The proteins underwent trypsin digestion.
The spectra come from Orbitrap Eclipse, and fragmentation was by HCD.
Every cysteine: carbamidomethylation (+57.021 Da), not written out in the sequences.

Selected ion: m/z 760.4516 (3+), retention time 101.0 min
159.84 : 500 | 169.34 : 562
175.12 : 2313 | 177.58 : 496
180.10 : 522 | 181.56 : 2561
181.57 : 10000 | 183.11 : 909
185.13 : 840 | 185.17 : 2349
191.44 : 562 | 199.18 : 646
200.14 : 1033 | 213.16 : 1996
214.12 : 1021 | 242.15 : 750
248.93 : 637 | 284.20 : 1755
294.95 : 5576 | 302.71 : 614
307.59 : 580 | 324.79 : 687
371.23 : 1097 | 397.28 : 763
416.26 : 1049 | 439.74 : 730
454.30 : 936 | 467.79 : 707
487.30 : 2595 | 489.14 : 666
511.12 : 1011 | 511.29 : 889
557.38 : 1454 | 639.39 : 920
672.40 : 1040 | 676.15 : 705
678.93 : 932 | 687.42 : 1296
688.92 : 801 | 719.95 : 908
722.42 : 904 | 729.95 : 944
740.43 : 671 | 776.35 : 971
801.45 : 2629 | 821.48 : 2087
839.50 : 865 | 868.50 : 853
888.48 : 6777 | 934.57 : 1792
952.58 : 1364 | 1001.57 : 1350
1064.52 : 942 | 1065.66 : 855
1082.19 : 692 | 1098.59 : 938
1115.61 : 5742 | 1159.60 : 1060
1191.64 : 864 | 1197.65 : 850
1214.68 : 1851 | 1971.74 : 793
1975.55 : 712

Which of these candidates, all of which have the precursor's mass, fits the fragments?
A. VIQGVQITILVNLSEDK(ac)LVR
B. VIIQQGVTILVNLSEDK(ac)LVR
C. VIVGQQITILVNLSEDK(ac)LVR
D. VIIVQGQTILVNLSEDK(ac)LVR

Answer: B

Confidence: 98%
Labelled peaks:
y1 175.12
y4 557.38
y5 672.40
y6 801.45
y7 888.48
y8 1001.57
y9 1115.61
y10 1214.68
b2 213.16
b4 454.30
b6 639.39
b8 839.50
b9 952.58
b10 1065.66
y9-NH3 1098.59
y10-NH3 1197.65
b8-H2O 821.48
b9-H2O 934.57
a2 185.17
int VN 214.12
int IQ 242.15
int K(ac)L 284.20
int GVTI 371.23